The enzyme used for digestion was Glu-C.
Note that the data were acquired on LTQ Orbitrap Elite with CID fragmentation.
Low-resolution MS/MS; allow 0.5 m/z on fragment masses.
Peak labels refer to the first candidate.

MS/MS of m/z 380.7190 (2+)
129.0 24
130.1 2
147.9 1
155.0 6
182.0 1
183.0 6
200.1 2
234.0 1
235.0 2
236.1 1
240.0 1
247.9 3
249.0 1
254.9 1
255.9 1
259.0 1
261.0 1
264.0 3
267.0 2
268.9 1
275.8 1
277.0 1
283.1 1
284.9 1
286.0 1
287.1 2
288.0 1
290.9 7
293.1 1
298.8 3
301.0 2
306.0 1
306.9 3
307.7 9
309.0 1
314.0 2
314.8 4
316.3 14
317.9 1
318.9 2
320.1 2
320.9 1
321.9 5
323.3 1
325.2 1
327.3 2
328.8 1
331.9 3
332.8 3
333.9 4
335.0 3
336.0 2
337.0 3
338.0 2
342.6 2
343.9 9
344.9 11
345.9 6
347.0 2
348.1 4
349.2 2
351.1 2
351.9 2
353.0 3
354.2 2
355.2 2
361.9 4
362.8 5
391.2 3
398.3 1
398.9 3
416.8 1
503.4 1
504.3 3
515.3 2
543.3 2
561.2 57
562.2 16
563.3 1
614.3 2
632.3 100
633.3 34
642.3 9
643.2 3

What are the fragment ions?
y3 +RSE: 391.2
y4 +L: 504.3
y5 +G: 561.2
y6 +A: 632.3
b2 +KA: 200.1
y6-H2O: 614.3
b2-NH3: 183.0
y5 M+1: 562.2
y6 M+1: 633.3

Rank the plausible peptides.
{"KAGLRSE": 0.99}

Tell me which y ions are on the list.
y3, y4, y5 and y6.

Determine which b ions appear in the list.
b2.

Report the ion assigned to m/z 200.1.
Ion b2 is the peak at m/z 200.1: the first 2 residues (KA), charge 1+.

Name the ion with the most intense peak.
Peak m/z 632.3 -> y6: the last 6 residues (AGLRSE), charge 1+.